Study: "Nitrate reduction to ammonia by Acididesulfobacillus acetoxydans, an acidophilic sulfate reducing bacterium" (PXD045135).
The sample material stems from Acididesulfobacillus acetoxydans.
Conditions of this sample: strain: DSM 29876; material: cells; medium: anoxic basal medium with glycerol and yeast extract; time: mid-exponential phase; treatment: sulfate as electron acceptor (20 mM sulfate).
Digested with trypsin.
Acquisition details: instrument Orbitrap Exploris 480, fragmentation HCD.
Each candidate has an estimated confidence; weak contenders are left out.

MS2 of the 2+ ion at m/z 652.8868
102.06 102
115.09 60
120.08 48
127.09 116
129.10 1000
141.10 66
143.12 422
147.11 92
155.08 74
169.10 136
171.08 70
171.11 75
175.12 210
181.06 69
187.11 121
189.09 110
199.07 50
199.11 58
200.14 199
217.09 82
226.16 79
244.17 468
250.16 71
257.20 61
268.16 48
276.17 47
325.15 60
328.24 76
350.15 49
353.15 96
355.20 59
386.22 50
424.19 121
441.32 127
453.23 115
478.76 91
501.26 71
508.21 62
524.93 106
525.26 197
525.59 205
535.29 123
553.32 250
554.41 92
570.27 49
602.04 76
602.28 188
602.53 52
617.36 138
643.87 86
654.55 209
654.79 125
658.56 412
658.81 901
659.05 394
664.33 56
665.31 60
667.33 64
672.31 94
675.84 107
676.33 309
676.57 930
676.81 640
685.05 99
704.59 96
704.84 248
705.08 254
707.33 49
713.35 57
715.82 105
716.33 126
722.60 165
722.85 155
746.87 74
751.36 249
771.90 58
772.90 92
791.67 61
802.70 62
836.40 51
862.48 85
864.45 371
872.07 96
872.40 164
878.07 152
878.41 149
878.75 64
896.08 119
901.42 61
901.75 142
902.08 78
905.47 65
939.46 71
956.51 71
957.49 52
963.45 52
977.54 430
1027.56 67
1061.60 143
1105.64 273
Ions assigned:
y_1-H2O+ 129.10
y_2+ 244.17
y_9+ 977.54
y_8+ 864.45
y_10+ 1105.64
y_10++ 553.32
y_7+ 751.36
b_2+ 200.14
b_10+ 1061.60
y_11++ 617.36
b_4+ 441.32
y_5+ 535.29
imm. E 102.06
b_5+ 554.41
y_1+ 147.11
precursor-H2O++ 643.87
y_2-H2O+ 226.16
b_3+ 328.24
y_6+ 664.33
Sequence: AKKLLSEAGYPK
How sure: confident
Close rivals: n/a
Mods: none
Calculated mass: 1303.7500 Da
Error: +6.9 ppm
Intensity explained: 28%
Cleavages seen: 9 of 11
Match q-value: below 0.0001
Protein: Periplasmic oligopeptide-binding protein (DEACI_1014, A0A8S0WWL1)
Neutral mass: 1303.759 Da
Stretches of unproven order: A8-Y10